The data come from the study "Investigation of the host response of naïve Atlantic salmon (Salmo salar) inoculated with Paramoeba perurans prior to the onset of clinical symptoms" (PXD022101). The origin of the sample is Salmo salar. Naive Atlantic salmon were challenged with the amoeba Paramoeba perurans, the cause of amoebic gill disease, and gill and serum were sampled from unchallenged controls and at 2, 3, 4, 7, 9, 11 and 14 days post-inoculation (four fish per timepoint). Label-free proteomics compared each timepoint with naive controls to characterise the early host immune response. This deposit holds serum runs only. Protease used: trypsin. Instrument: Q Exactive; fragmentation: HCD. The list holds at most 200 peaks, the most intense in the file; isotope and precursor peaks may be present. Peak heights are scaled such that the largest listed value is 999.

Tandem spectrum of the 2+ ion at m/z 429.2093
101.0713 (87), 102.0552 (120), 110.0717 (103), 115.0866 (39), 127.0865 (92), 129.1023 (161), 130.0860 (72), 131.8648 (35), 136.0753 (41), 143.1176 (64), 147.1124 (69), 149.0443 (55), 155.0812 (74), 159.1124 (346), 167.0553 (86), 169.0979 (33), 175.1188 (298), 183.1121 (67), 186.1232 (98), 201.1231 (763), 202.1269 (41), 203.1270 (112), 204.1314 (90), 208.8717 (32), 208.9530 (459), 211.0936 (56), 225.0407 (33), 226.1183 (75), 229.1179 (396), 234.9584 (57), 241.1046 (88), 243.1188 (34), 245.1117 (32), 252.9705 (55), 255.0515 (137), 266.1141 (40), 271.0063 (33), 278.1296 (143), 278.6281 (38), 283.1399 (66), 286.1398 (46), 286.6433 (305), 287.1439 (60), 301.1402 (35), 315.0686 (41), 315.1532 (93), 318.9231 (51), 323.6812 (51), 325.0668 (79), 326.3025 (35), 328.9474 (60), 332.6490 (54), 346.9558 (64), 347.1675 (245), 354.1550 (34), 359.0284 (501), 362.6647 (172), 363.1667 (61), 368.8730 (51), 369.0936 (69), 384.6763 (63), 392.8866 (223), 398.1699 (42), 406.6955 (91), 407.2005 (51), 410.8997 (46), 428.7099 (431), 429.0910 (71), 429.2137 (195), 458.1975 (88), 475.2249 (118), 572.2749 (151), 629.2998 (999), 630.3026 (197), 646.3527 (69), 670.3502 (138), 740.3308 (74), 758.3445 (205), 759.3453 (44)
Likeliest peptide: VEGPQGDR
Certainty: 0.99
Mods: none; Chemical formula: C34H56N12O14; Monoisotopic mass: 856.4039 Da; Matched intensity: 48%
Ion assignments: 629.30 -> y_6, 201.12 -> a_2, 229.12 -> b_2, 286.64 -> y_5^2+, 175.12 -> y_1, 347.17 -> y_3, 758.34 -> y_7, 630.30 -> y_6 isotope, 572.27 -> y_5, 278.13 -> y_5-NH3^2+, 102.06 -> imm. E, 475.22 -> y_4, 315.15 -> y_6^2+, 127.09 -> internal GP-CO, 458.20 -> y_4-NH3, 101.07 -> imm. Q, 226.12 -> internal PQ, 740.33 -> y_7-H2O, 155.08 -> internal GP, 283.14 -> internal GPQ, 287.14 -> y_5^2+ isotope, 286.14 -> b_3, 759.35 -> y_7 isotope, 398.17 -> internal PQGD, 202.13 -> a_2 isotope